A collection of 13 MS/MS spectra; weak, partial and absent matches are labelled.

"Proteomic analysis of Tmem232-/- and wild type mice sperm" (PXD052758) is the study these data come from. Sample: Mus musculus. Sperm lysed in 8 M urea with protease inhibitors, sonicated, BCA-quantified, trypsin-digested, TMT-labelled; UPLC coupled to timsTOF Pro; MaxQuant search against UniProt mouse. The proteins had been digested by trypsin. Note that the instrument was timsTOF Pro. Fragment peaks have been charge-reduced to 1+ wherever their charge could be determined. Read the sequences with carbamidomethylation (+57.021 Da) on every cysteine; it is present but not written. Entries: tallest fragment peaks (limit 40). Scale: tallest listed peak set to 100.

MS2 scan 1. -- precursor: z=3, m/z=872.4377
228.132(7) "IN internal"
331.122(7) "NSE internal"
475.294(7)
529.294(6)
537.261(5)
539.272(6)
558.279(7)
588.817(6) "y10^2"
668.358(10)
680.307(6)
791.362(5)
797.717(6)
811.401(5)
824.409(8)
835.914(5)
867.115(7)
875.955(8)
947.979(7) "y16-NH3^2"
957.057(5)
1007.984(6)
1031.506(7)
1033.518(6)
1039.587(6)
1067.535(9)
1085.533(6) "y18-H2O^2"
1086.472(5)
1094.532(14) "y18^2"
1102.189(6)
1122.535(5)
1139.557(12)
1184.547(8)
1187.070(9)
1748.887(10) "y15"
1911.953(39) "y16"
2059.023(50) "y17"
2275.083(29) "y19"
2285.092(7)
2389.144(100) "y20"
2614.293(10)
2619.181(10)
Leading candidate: LINSEFYTGWLDHWGKPHSTVK
Match confidence: very likely, 90%
Lower-ranked matches: n/a

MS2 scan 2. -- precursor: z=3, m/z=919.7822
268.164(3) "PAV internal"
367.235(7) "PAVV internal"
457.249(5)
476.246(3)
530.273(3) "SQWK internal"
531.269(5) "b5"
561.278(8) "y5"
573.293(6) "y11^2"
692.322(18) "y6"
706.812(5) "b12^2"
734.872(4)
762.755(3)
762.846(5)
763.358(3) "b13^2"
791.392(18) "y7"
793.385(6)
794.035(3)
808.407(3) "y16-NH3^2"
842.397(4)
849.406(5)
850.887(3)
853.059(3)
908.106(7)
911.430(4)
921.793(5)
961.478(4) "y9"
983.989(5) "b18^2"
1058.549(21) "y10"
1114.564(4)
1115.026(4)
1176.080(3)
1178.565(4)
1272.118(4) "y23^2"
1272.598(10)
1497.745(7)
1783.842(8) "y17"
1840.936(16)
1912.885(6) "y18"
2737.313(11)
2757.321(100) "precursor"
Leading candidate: TITSQWKEEDATLSSPAVVMPTMGR and a sodium ion in place of a proton (+21.982 Da), position not fixed by the fragments
Match confidence: very likely, 90%
Lower-ranked matches: n/a

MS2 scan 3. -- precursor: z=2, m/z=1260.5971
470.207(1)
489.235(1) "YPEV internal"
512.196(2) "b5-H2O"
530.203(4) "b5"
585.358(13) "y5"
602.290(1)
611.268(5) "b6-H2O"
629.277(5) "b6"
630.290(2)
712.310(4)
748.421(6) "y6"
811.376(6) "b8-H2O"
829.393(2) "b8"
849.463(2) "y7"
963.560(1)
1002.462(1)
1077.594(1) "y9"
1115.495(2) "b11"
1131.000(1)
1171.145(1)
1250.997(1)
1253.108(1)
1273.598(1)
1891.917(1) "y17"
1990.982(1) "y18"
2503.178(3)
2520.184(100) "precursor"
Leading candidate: EGDEVVSIN(deam)GNPCADLTYPEVIK
Match confidence: likely, 75%
Lower-ranked matches: EGDEVVSINGN(deam)PCADLTYPEVIK (long shot, 10%); something unlisted (long shot, 15%)
The fragments leave the site open.

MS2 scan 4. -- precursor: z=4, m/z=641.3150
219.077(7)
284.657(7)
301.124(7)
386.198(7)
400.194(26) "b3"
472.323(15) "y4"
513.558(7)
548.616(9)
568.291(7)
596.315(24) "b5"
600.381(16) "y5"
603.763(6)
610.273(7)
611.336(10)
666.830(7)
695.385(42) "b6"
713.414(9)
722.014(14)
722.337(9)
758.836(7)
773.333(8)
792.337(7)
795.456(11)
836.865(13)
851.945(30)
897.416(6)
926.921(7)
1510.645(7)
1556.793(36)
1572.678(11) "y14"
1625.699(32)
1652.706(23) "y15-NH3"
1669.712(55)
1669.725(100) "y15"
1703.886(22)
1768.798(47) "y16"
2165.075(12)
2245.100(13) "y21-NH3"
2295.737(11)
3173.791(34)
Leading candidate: YHVPVVVVPEGSTSDTQEQAILR + a calcium ion in place of two protons (+37.947 Da) (site open)
Match confidence: toss-up, 40%
Lower-ranked matches: something unlisted (toss-up, 60%)

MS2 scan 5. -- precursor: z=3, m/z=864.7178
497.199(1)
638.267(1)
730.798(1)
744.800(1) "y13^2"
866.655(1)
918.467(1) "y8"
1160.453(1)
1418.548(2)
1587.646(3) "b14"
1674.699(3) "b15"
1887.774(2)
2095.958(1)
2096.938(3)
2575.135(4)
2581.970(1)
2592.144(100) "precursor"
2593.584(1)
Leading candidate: VCLSQGGRVFCVGESQSVDDLNK plus a calcium ion in place of two protons (+37.947 Da), site not determined
Match confidence: toss-up, 40%
Lower-ranked matches: something unlisted (toss-up, 60%)

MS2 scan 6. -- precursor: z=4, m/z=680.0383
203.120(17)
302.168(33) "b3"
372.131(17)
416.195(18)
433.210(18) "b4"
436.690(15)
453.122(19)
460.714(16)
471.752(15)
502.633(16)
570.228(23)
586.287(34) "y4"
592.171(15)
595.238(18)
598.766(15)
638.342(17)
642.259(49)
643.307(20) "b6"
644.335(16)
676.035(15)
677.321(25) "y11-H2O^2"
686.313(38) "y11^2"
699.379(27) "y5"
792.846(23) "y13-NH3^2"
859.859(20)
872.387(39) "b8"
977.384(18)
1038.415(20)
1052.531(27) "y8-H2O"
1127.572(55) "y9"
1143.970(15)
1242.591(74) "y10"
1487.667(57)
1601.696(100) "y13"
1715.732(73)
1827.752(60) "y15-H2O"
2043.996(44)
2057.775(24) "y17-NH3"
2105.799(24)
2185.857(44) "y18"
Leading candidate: SLTMVE(-h2o)DNEDDDEDGEELLHHHR
Match confidence: long shot, 25%
Lower-ranked matches: SLTMVED(-h2o)NEDDDEDGEELLHHHR (long shot, 15%); SLTMVEDNE(-h2o)DDDEDGEELLHHHR (long shot, 10%); SLTMVEDNED(-h2o)DDEDGEELLHHHR (long shot, 10%); something unlisted (toss-up, 40%)
The fragments leave the site open.

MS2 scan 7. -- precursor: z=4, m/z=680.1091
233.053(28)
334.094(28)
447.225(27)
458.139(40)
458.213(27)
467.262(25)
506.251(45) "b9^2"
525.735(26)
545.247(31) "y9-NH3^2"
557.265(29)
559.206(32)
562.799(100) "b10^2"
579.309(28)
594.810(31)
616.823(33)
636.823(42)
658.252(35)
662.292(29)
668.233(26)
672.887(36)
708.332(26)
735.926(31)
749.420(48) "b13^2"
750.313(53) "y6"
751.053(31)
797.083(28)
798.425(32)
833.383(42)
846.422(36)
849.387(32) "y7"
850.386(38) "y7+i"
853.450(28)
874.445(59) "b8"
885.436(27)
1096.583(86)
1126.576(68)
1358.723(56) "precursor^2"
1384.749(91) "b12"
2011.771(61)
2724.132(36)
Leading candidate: GAIREFAEHIFLLIEKVNNSCQK picked at isotope +1
Match confidence: likely, 80%
Lower-ranked matches: something unlisted (long shot, 20%)

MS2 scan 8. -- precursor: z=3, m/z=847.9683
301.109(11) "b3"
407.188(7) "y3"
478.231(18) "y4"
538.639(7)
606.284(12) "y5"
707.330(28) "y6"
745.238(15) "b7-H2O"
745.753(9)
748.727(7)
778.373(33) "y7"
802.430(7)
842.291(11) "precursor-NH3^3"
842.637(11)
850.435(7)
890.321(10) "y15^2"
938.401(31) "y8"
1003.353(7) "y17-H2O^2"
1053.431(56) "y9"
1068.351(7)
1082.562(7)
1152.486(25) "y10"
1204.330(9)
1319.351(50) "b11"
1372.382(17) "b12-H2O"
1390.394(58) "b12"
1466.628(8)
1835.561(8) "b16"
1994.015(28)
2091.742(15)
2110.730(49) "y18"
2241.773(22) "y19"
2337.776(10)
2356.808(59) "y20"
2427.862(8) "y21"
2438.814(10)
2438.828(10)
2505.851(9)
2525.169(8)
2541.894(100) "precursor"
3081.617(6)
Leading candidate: NADMSEDM(ox)QQDAVDCATQAMEK plus a calcium ion in place of two protons (+37.947 Da), site not determined
Match confidence: likely, 80%
Lower-ranked matches: NADM(ox)SEDMQQDAVDCATQAMEK plus a calcium ion in place of two protons (+37.947 Da), site not determined (long shot, 5%)
The fragments leave the site open.

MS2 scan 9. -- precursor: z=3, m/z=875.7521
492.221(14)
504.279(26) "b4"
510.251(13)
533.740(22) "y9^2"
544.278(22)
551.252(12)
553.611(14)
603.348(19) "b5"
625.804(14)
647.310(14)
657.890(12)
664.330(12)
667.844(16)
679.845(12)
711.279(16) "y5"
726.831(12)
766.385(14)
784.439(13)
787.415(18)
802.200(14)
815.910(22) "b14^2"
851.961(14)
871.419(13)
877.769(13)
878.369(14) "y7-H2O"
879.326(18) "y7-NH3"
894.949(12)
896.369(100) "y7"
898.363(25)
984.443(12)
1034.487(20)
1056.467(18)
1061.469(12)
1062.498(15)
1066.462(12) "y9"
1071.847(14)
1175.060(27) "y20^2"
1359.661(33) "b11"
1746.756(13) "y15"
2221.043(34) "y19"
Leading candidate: YIQVVYLHNNN(deam)ISAVGQNDFCR
Match confidence: toss-up, 40%
Lower-ranked matches: YIQVVYLHN(deam)NNISAVGQNDFCR (long shot, 25%); YIQVVYLHNN(deam)NISAVGQNDFCR (long shot, 20%)
The fragments leave the site open.

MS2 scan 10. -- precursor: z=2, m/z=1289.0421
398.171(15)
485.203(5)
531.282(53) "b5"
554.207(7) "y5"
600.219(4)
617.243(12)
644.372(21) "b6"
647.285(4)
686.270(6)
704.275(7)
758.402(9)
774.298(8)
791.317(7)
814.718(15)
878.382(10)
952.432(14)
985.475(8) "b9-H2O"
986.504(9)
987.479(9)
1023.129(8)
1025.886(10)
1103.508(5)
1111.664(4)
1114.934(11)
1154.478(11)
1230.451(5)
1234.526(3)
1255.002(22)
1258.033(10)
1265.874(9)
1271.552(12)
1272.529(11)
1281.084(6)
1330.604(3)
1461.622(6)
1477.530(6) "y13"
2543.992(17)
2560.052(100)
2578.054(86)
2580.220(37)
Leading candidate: VKSESLTEEPQSSEEESM(ox)SSMET
Match confidence: long shot, 30%
Lower-ranked matches: VKSESLTEEPQSSEEESMSSM(ox)ET (long shot, 20%); VKSESLTEEP(ox)QSSEEESMSSMET (long shot, 5%); something unlisted (toss-up, 45%)
The fragments leave the site open.

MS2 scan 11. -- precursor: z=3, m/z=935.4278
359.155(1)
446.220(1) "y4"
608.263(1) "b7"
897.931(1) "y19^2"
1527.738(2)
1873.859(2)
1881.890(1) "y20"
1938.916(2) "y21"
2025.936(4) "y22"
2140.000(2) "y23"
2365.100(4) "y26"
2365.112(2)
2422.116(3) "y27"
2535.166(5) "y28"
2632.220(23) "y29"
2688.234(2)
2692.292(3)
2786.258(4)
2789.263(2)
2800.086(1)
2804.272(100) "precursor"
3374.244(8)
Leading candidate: DGPP(ox)GPAGNSGSP(ox)GNP(ox)GIAGPKGDAGQP(ox)GEK
Match confidence: long shot, 35%
Lower-ranked matches: something unlisted (likely, 65%)

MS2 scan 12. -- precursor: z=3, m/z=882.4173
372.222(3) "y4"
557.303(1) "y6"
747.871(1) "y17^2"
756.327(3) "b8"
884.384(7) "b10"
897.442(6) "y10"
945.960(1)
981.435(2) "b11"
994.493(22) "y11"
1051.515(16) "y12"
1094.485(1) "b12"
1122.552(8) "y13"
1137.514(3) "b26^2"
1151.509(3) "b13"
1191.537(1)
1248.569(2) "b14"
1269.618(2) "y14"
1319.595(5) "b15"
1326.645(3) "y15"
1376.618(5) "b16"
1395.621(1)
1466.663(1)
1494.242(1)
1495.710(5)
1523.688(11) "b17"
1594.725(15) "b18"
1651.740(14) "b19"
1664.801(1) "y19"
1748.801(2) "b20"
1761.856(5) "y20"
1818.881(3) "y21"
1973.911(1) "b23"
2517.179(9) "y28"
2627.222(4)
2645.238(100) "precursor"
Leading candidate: GAP(ox)GDRGEAGPP(ox)GPAGFAGPPGADGQPGAK
Match confidence: likely, 65%
Lower-ranked matches: something unlisted (long shot, 35%)

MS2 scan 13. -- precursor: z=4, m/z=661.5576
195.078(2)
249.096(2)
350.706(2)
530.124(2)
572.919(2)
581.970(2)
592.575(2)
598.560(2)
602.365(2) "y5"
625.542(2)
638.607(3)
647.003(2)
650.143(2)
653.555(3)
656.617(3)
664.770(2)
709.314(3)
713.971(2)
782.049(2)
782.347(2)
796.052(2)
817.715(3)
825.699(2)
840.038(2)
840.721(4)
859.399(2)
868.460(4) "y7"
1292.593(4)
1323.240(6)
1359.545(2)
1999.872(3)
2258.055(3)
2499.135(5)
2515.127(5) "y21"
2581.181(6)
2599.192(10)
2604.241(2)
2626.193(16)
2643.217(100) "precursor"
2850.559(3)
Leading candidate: KEELEEVAHELAETEHENTVLR with a calcium ion in place of two protons (+37.947 Da) (unlocalised)
Match confidence: long shot, 25%
Lower-ranked matches: something unlisted (likely, 75%)